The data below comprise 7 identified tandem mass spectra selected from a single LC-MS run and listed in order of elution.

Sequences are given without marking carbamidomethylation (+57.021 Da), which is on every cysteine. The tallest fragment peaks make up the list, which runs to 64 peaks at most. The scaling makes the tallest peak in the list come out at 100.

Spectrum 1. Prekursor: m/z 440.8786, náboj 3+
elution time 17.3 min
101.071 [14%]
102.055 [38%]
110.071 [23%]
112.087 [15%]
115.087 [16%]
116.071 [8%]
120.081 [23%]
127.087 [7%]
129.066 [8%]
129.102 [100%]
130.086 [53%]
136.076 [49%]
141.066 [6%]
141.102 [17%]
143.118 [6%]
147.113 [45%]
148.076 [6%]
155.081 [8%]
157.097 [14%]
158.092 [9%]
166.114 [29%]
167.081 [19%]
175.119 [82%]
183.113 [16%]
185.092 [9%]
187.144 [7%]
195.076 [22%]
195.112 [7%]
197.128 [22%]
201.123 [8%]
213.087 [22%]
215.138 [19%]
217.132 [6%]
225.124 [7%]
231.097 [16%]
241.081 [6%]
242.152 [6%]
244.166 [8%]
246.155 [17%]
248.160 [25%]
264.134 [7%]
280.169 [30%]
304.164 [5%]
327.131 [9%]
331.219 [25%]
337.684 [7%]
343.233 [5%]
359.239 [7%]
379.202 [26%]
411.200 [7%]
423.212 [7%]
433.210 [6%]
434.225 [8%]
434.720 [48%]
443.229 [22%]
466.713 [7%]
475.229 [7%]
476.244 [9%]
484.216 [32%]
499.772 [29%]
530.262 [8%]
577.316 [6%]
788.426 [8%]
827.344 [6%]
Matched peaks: 175.119: y1 +R | 331.219: y2 +R | 166.114: y2^2 | 280.169: y4^2 +LD | 337.684: y5^2 +D | 411.200: y6^2 +M[+15.9949] | 475.229: y7^2 +Q | 158.092: y1-17 | 379.202: y6-64^2 | 443.229: y7-64^2 | 466.713: y7-17^2 | 241.081: b2-18 | 102.055: a1 | 231.097: a2 | 101.071: imm. Q | 112.087: imm. R-17
Sequences that fit: {"EEIQM[+15.9949]DLDRR": "very high"}
Precursor error: +0.0 ppm
Intensity explained: 30%
Cleavages seen: 6 of 9
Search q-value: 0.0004
Taxon: Phaeodactylum tricornutum
Residues whose order the peaks leave open: E1-I3, L7-D8

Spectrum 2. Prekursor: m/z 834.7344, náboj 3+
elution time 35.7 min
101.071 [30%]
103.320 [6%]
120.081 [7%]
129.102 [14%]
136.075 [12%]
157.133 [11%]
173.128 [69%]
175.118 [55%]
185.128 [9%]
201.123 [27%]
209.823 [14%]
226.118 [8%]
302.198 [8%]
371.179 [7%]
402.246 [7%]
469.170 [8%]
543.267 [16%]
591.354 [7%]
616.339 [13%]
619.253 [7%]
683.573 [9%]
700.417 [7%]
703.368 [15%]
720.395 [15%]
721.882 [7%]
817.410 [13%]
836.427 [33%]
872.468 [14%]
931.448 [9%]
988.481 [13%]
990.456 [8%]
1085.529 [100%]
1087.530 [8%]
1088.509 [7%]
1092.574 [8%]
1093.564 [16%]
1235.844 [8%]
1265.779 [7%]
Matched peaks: 175.118: y1 +R | 616.339: y5 | 703.368: y6 +S | 817.410: y7 +N | 931.448: y8 +N | 988.481: y9 +G | 1085.529: y10 +P | 543.267: y10^2 | 201.123: b2 +SL | 173.128: a2 | 101.071: imm. Q
Sequences that fit: {"SLQNQDIM[+15.9949]DKDLPGNNSAEQLR": "high"}
Precursor error: -0.1 ppm
Intensity explained: 57%
Cleavages seen: 8 of 21
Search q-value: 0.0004
Taxon: Phaeodactylum tricornutum
Residues whose order the peaks leave open: S1-L2, Q3-L12, A18-L21

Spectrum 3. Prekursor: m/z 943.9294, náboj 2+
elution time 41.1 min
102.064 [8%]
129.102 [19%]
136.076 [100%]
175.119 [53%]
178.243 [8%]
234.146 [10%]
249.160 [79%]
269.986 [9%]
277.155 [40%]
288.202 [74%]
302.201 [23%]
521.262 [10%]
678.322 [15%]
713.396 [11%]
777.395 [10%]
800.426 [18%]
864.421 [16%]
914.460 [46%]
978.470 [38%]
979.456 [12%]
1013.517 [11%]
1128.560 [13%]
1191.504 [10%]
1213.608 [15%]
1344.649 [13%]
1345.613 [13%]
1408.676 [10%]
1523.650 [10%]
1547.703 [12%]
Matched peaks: 175.119: y1 +R | 288.202: y2 +I | 678.322: y5 +QM[+15.9949]D | 777.395: y6 +V | 864.421: y7 +S | 978.470: y8 +N | 1523.650: y13 | 277.155: b2 +IY | 713.396: y6-64 | 800.426: y7-64 | 1128.560: y10-64 | 1191.504: b11-18 | 249.160: a2 | 136.076: imm. Y
Sequences that fit: {"IYSDTDDVNSVQM[+15.9949]DIR": "very high"}
Precursor error: +4.2 ppm
Intensity explained: 69%
Cleavages seen: 8 of 15
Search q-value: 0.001
Taxon: Phaeodactylum tricornutum
Residues whose order the peaks leave open: I1-Y2, D4-V8, Q12-D14

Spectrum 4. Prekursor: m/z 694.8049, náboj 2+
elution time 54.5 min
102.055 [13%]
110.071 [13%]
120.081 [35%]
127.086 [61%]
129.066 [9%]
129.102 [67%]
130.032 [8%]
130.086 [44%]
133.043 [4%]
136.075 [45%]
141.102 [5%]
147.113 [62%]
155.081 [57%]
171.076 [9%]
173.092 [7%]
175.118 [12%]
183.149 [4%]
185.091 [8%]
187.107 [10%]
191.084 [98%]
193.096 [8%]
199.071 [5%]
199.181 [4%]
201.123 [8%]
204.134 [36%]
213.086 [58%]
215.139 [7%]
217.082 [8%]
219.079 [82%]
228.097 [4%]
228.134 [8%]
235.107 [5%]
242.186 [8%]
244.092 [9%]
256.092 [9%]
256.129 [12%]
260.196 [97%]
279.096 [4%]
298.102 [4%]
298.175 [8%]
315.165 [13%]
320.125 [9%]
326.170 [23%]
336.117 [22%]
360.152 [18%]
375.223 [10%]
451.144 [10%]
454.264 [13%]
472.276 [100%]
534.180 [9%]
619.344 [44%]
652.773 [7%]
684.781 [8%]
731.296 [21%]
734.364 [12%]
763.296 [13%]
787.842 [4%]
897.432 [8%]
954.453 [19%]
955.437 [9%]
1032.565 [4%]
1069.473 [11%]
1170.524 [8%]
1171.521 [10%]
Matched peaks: 147.113: y1 +K | 260.196: y2 +I | 375.223: y3 +D | 472.276: y4 +P | 619.344: y5 +F | 734.364: y6 +D | 897.432: y7 +Y | 954.453: y8 +G | 1069.473: y9 +D | 1170.524: y10 +T | 219.079: b2 +M[+15.9949]A | 320.125: b3 +T | 129.102: y1-18 | 130.086: y1-17 | 242.186: y2-18 | 454.264: y4-18 | 155.081: b2-64 | 256.129: b3-64 | 191.084: a2 | 173.092: int(AT) | 185.091: int(PD-28) | 199.071: int(TD-18) | 213.086: int(PD) | 217.082: int(TD) | 279.096: int(YD) | 326.170: int(PDI) | 336.117: int(DGY) | 360.152: int(DFP) | 451.144: int(DGYD) | 120.081: imm. F | 136.075: imm. Y | 1171.521: y10 isotope
Sequences that fit: {"M[+15.9949]ATDGYDFPDIK": "very high"}
Precursor error: -1.0 ppm
Intensity explained: 74%
Cleavages seen: 10 of 11
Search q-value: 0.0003
Taxon: Phaeodactylum tricornutum
Residues whose order the peaks leave open: M1-A2

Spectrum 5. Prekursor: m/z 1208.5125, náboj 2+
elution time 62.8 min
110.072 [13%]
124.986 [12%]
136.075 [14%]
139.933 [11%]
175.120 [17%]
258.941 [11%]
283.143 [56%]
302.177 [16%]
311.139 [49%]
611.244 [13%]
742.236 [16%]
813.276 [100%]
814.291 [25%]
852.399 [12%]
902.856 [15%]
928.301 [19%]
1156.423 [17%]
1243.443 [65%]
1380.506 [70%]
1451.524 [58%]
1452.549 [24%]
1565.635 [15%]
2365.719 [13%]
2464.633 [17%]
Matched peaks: 175.120: y1 +R | 742.236: y5 | 813.276: y6 +A | 928.301: y7 +D | 1156.423: y9 +LD | 1243.443: y10 +S | 1380.506: y11 +H | 1451.524: y12 +A | 311.139: b2 +YF | 852.399: b7 | 283.143: a2 | 110.072: imm. H | 136.075: imm. Y
Sequences that fit: {"YFIGDQQIAHSLDDASCCCR": "very high"}
Precursor error: +2.6 ppm
Intensity explained: 75%
Cleavages seen: 10 of 19
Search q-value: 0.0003
Taxon: Phaeodactylum tricornutum
Residues whose order the peaks leave open: Y1-F2, I3-Q7, L12-D13, S16-C19

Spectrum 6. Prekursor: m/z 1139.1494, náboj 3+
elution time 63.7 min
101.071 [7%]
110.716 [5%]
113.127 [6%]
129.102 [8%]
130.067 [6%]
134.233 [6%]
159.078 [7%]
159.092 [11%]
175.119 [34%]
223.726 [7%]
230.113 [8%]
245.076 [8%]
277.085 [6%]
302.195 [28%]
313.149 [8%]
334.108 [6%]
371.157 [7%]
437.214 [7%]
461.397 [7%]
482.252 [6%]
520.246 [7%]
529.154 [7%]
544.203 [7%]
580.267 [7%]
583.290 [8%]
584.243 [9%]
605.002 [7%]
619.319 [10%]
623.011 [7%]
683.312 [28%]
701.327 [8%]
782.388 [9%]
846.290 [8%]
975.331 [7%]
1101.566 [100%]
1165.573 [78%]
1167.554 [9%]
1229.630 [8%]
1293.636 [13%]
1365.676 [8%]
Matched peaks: 175.119: y1 +R | 437.214: y3 +FD | 584.243: y4 +M[+15.9949] | 683.312: y5 +V | 782.388: y6 +V | 1165.573: y10 | 583.290: y10^2 | 1293.636: y11 +Q | 846.290: b7 | 975.331: b8 +E | 619.319: y5-64 | 1101.566: y10-64 | 1229.630: y11-64 | 230.113: int(TGA) | 313.149: int(PTN) | 334.108: int(GM[+15.9949]E) | 101.071: imm. Q | 159.092: imm. W
Sequences that fit: {"WDEDANDEAQGM[+15.9949]EVDATTGAQPTNAVVM[+15.9949]FDR": "high"}
Precursor error: +0.3 ppm
Intensity explained: 67%
Cleavages seen: 9 of 30
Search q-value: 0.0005
Taxon: Phaeodactylum tricornutum
Residues whose order the peaks leave open: W1-D7, A9-A20, P22-A25, F29-D30

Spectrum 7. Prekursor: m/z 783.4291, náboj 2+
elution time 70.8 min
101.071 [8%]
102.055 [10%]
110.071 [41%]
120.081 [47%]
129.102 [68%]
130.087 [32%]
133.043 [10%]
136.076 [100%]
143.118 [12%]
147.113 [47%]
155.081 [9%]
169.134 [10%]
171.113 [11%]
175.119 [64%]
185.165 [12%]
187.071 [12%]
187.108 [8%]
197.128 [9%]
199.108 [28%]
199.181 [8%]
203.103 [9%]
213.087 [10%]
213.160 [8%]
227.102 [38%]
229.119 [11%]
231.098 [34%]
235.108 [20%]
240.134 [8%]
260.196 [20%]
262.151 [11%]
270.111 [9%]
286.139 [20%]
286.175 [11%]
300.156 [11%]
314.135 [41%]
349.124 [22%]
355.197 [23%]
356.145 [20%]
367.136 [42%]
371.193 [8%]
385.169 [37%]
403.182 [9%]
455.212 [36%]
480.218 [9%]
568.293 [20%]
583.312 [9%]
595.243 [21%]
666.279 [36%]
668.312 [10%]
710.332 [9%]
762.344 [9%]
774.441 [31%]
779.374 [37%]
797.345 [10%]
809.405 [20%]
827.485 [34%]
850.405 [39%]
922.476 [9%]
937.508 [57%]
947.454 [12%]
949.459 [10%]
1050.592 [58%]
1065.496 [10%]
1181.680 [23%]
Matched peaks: 175.119: y1 +R | 774.441: y7 | 937.508: y8 +Y | 1050.592: y9 +L | 231.098: b2 +TE | 403.182: b4 +TA | 213.087: b2-18 | 314.135: b3-18 | 385.169: b4-18 | 203.103: a2 | 286.175: int(TAI) | 102.055: imm. E | 136.076: imm. Y
Sequences that fit: {"TETAILYSNVSLVR": "high"}
Precursor error: -1.5 ppm
Intensity explained: 32%
Cleavages seen: 6 of 13
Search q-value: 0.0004
Taxon: Phaeodactylum tricornutum
Residues whose order the peaks leave open: T1-E2, T3-A4, S8-V13
Apparently also in the isolation window: NDHIDALAVDVPEKPEEVILK (3+, m/z 782.08): 147.113: y1 | 260.196: y2 | 367.136: b3 | 480.218: b4 | 595.243: b5 | 666.279: b6 | 827.485: y7 | 850.405: b8 | 1181.680: y10

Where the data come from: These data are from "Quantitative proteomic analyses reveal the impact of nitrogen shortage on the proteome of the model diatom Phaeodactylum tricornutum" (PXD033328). The biological material was derived from Phaeodactylum tricornutum. The study provides a reference proteome of the model diatom Phaeodactylum tricornutum under nitrogen shortage. Cells were grown for 7 days in triplicate flasks in nitrogen-rich (10N10P) or nitrate-free (00N10P) artificial seawater medium, and proteomes were compared by label-free quantitative proteomics. Recorded for this sample: strain: Pt1 CCMP2561; material: cells; time: 7 days. Digestion: trypsin. The mass spectrometer used was Q Exactive HF, with HCD as the fragmentation method.